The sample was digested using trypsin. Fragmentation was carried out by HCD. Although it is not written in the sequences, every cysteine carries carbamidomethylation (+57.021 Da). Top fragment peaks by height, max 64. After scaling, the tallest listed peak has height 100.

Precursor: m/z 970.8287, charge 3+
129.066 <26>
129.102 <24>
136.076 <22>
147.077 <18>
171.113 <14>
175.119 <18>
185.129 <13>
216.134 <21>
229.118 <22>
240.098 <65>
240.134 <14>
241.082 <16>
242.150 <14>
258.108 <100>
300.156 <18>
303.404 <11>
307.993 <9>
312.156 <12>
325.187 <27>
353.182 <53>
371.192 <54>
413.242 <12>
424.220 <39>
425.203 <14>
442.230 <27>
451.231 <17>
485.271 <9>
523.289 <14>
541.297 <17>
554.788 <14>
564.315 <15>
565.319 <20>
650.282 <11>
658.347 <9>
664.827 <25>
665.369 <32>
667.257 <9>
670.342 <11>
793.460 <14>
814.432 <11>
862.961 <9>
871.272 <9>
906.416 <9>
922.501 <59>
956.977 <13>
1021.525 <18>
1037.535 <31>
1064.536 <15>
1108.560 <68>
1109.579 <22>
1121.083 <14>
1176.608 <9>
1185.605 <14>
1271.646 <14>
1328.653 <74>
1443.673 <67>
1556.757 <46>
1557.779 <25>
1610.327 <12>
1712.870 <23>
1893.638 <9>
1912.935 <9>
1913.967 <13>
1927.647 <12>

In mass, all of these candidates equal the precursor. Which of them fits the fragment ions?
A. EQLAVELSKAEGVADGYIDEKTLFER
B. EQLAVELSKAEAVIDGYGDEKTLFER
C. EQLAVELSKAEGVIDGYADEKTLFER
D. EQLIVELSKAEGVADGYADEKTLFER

C = EQLAVELSKAEGVIDGYADEKTLFER. Matched b and y ions: 19 for A, 18 for B, 25 for C and 15 for D.

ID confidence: very high, 99%
Peaks accounted for:
136.08: imm(Y)
171.11: internal AV
175.12: y1
185.13: internal LA
216.13: internal SK
229.12: internal VE
240.10: b2-18
241.08: b2-17
242.15: internal QL
258.11: b2
300.16: internal AVE
353.18: b3-18
371.19: b3
413.24: internal LAVE
424.22: b4-18
425.20: b4-17
442.23: b4
451.23: y3
523.29: b5-18
541.30: b5
554.79: y9^2+
564.32: y4
664.83: y11^2+
665.37: y5
670.34: b6
793.46: y6
922.50: y7
956.98: y17^2+
1037.54: y8
1064.54: y19^2+
1108.56: y9
1121.08: y20^2+
1176.61: y21-18^2+
1185.61: y21^2+
1271.65: y10
1328.65: y11
1443.67: y12
1556.76: y13
1712.87: y15
1912.94: y17